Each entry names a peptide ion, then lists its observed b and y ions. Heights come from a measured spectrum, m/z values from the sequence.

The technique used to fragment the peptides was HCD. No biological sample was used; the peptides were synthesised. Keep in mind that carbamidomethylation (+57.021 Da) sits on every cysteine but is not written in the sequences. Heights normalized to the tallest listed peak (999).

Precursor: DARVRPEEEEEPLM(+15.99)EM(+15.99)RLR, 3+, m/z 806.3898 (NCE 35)
(175.119 999) (y1)
(187.071 124) (b2)
(288.203 252) (y2)
(296.173 152) (y4++)
(299.675 147) (b5++)
(343.172 163) (b3)
(412.722 309) (b7++)
(442.241 64) (b4)
(477.244 244) (b8++)
(539.281 246) (y8++)
(541.765 409) (b9++)
(598.342 116) (b5)
(603.802 117) (y9++)
(606.286 441) (b10++)
(668.323 122) (y10++)
(670.807 865) (b11++)
(719.334 182) (b12++)
(720.382 579) (y5)
(775.876 266) (b13++)
(824.437 119) (b7)
(1211.565 69) (b10)

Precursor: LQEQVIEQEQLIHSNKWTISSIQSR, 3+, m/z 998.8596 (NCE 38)
(175.119 331) (y1)
(242.150 999) (b2)
(371.193 721) (b3)
(499.251 364) (b4)
(677.358 566) (y6)
(772.402 179) (y13++)
(790.442 369) (y7)
(891.489 847) (y8)
(1077.569 663) (y9)
(1205.664 217) (y10)
(1319.707 383) (y11)
(1406.739 630) (y12)
(1543.798 486) (y13)
(1656.882 131) (y14)

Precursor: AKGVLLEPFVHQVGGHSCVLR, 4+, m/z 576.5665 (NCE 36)
(175.119 335) (y1)
(200.139 489) (b2)
(257.161 125) (b3)
(288.203 105) (y2)
(356.224 120) (b7++)
(356.229 120) (b4)
(386.200 118) (y6++)
(387.271 168) (y3)
(414.711 59) (y7++)
(417.212 207) (y11+++)
(443.222 179) (y8++)
(450.235 61) (y12+++)
(469.313 84) (b5)
(492.756 120) (y9++)
(499.258 58) (y13+++)
(531.609 438) (y14+++)
(547.302 256) (y4)
(556.785 162) (y10++)
(582.397 79) (b6)
(586.321 44) (b17+++)
(625.315 999) (y11++)
(634.334 756) (y5)
(674.849 322) (y12++)
(748.383 161) (y13++)
(771.393 141) (y6)
(796.909 957) (y14++)
(808.493 26) (b8)
(828.414 167) (y7)
(861.431 97) (y15++)
(885.436 870) (y8)
(917.973 110) (y16++)
(955.561 56) (b9)
(974.515 45) (y17++)
(984.504 779) (y9)
(1112.563 575) (y10)
(1249.622 354) (y11)
(1348.690 65) (y12)
(1592.811 30) (y14)

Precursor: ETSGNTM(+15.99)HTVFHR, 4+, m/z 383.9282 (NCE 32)
(156.593 36) (y2++)
(175.119 708) (y1)
(230.127 58) (y3++)
(312.178 498) (y2)
(330.185 48) (y5++)
(398.714 377) (y6++)
(459.246 999) (y3)
(472.232 78) (y7++)
(522.756 184) (y8++)
(558.315 448) (y4)
(579.777 54) (y9++)
(608.288 59) (y10++)
(659.362 741) (y5)
(796.421 412) (y6)
(943.457 61) (y7)

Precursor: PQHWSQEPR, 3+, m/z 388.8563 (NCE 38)
(136.589 11) (y2++)
(175.119 321) (y1)
(182.092 29) (b3++)
(226.119 122) (b2)
(272.172 999) (y2)
(275.132 46) (b4++)
(318.648 18) (b5++)
(363.178 299) (b3)
(401.214 74) (y3)
(470.225 13) (y7++)
(529.273 116) (y4)
(549.257 15) (b4)
(616.305 262) (y5)
(636.289 15) (b5)
(802.384 127) (y6)

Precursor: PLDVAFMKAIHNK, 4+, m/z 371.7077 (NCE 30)
(147.113 228) (y1)
(211.144 196) (b2)
(261.156 300) (y2)
(326.171 999) (b3)
(330.185 36) (y8+++)
(355.719 114) (y6++)
(398.215 372) (y3)
(421.239 181) (y7++)
(425.239 300) (b4)
(494.773 119) (y8++)
(496.277 135) (b5)
(511.299 144) (y4)
(530.292 177) (y9++)
(582.336 534) (y5)
(637.340 86) (y11++)
(710.431 322) (y6)
(841.471 158) (y7)

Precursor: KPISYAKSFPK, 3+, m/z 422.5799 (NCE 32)
(147.113 516) (y1)
(226.155 357) (b2)
(244.166 999) (y2)
(295.171 39) (b5++)
(303.684 46) (y5++)
(339.203 46) (y6++)
(339.239 60) (b3)
(391.234 170) (y3)
(420.734 82) (y7++)
(426.271 120) (b4)
(438.253 71) (b8++)
(464.250 200) (y8++)
(478.266 407) (y4)
(511.787 71) (b9++)
(520.792 132) (y9++)
(560.313 108) (b10++)
(569.319 580) (y10++)
(589.334 130) (b5)
(606.361 217) (y5)
(660.372 183) (b6)
(677.398 260) (y6)
(788.466 41) (b7)
(840.461 164) (y7)
(927.493 874) (y8)
(1040.578 198) (y9)

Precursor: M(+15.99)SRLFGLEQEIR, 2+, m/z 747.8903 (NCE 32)
(175.119 439) (y1)
(235.075 69) (b2)
(288.203 999) (y2)
(391.176 73) (b3)
(417.246 22) (y3)
(475.742 22) (b8++)
(504.260 23) (b4)
(539.771 36) (b9++)
(545.304 308) (y4)
(604.292 48) (b10++)
(630.857 67) (y10++)
(651.328 38) (b5)
(674.373 311) (y11++)
(708.350 29) (b6)
(787.431 51) (y6)
(821.434 77) (b7)
(844.452 412) (y7)
(950.476 155) (b8)
(991.521 407) (y8)
(1078.535 43) (b9)
(1104.605 306) (y9)
(1207.578 272) (b10)
(1320.662 59) (b11)